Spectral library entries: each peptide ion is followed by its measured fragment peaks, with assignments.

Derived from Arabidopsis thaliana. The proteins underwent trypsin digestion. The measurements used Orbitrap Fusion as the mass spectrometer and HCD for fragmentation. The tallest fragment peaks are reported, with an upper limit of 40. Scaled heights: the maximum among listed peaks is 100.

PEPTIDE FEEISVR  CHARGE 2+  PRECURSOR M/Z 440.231
* 84.04, 3 [E-H2O immonium]
* 86.10, 6 [L/I immonium]
* 96.17, 2
* 98.67, 2
* 102.05, 5 [E immonium]
* 120.07, 3
* 120.08, 100 [F immonium]
* 126.77, 2
* 158.09, 4 [y1-NH3]
* 159.11, 2 [int SV-CO]
* 166.09, 6
* 175.12, 14 [y1]
* 181.62, 3
* 181.64, 4
* 186.09, 7
* 187.11, 4 [int SV]
* 197.13, 2
* 215.14, 2
* 219.12, 2
* 225.12, 2
* 249.12, 43 [a2]
* 257.16, 3 [y2-NH3]
* 259.09, 3 [int EE]
* 274.19, 2 [y2]
* 277.12, 15 [b2]
* 312.16, 2
* 344.19, 6 [y3-NH3]
* 361.22, 17 [y3]
* 383.73, 2
* 406.16, 2 [b3]
* 408.24, 2
* 474.30, 22 [y4]
* 533.28, 2
* 534.29, 3
* 585.33, 7 [y5-H2O]
* 603.34, 51 [y5]
* 603.45, 3
* 633.35, 5
* 714.37, 6 [y6-H2O]
* 732.39, 23 [y6]
Certainty: high, 99%

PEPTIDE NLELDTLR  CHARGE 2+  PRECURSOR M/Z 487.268
* 86.10, 50 [L/I immonium]
* 87.06, 5 [a1]
* 88.04, 15 [D immonium]
* 102.05, 5 [E immonium]
* 110.07, 6
* 120.08, 4
* 136.08, 41
* 141.10, 6
* 155.12, 13
* 175.12, 20 [y1]
* 183.11, 19
* 197.13, 4 [int TL-H2O]
* 200.14, 93 [a2]
* 201.12, 6
* 211.11, 8 [b2-NH3]
* 215.14, 8 [int TL]
* 228.13, 24 [b2]
* 243.13, 8 [int LE]
* 249.16, 12
* 288.20, 4 [y2]
* 298.14, 6
* 340.15, 5 [b3-NH3]
* 357.18, 8 [b3]
* 366.20, 4
* 389.25, 33 [y3]
* 398.20, 5
* 435.24, 10
* 437.21, 5
* 470.24, 8
* 504.28, 24 [y4]
* 568.30, 4
* 617.36, 58 [y5]
* 694.33, 5
* 695.33, 10
* 697.35, 7
* 728.39, 17 [y6-H2O]
* 746.40, 100 [y6]
* 810.36, 9
* 859.48, 4 [y7]
* 869.47, 25
Certainty: high, 99%

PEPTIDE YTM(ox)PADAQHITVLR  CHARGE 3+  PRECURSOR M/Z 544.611
* 101.99, 4
* 110.07, 10 [H immonium]
* 136.08, 32 [Y immonium]
* 137.82, 6
* 168.14, 5
* 169.10, 7 [int PA]
* 175.12, 14 [y1]
* 180.46, 8
* 181.62, 20
* 192.10, 20
* 232.14, 10
* 237.12, 17 [a2]
* 265.12, 10 [b2]
* 284.13, 7 [int PAD]
* 348.15, 9 [b3-CH4SO]
* 354.38, 7
* 385.55, 8
* 394.14, 13 [b3-H2O]
* 401.63, 7
* 435.24, 11
* 444.22, 11
* 483.22, 9 [int PADAQ]
* 488.32, 27 [y4]
* 562.31, 17 [y10 2+]
* 566.48, 7
* 567.31, 9
* 601.41, 29 [y5]
* 602.33, 14 [y11-NH3 2+]
* 610.84, 100 [y11 2+]
* 652.36, 19
* 660.29, 20
* 669.35, 9
* 684.35, 10
* 738.47, 26 [y6]
* 773.38, 17
* 937.56, 11 [y8]
* 1052.59, 11 [y9]
* 1220.68, 12 [y11]
Certainty: high, 99%

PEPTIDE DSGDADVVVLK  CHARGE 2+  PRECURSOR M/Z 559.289
* 84.08, 8 [K-NH3 immonium]
* 88.04, 13 [a1]
* 115.05, 9
* 129.10, 11 [y1-H2O]
* 130.05, 27
* 130.09, 10 [y1-NH3]
* 145.06, 8 [int SG]
* 147.11, 25 [y1]
* 157.06, 12
* 175.07, 100 [a2]
* 185.06, 32 [b2-H2O]
* 199.14, 5 [int VV]
* 203.07, 43 [b2]
* 226.08, 6
* 242.08, 28 [b3-H2O]
* 243.11, 13
* 260.09, 12 [b3]
* 260.20, 27 [y2]
* 286.14, 10 [int ADV]
* 314.17, 8 [int DVV]
* 318.13, 6
* 357.10, 8 [b4-H2O]
* 359.12, 6 [int GDAD]
* 359.26, 26 [y3]
* 375.11, 9 [b4]
* 385.21, 10 [int ADVV]
* 458.19, 8
* 458.33, 17 [y4]
* 484.28, 7
* 500.23, 6
* 550.79, 6
* 557.26, 10
* 557.40, 12 [y5]
* 672.43, 18 [y6]
* 673.43, 32
* 743.46, 20 [y7]
* 744.47, 43
* 859.49, 26
* 915.51, 13 [y9]
* 916.51, 75
Certainty: high, 99%

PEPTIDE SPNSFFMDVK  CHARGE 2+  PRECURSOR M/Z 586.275
* 86.10, 32
* 120.08, 35 [F immonium]
* 129.10, 37 [y1-H2O]
* 130.09, 20 [y1-NH3]
* 136.08, 17
* 147.11, 62 [y1]
* 157.10, 68 [a2]
* 172.12, 17
* 181.63, 32
* 185.09, 53 [b2]
* 185.17, 22
* 212.10, 30 [int PN]
* 217.14, 34
* 228.17, 14 [y2-H2O]
* 229.12, 20
* 245.08, 35
* 246.18, 100 [y2]
* 259.09, 21
* 281.13, 15 [b3-H2O]
* 288.20, 21
* 299.13, 18 [b3]
* 328.19, 16
* 340.15, 15
* 361.21, 23 [y3]
* 374.12, 41
* 386.16, 15 [b4]
* 394.15, 19
* 492.25, 32 [y4]
* 534.24, 22 [y9-NH3 2+]
* 542.76, 43 [y9 2+]
* 639.32, 47 [y5]
* 740.44, 80
* 786.39, 44 [y6]
* 810.38, 16
* 839.34, 15
* 873.42, 54 [y7]
* 884.51, 15
* 927.42, 48
* 970.44, 16 [y8-NH3]
* 987.46, 76 [y8]
Certainty: high, 99%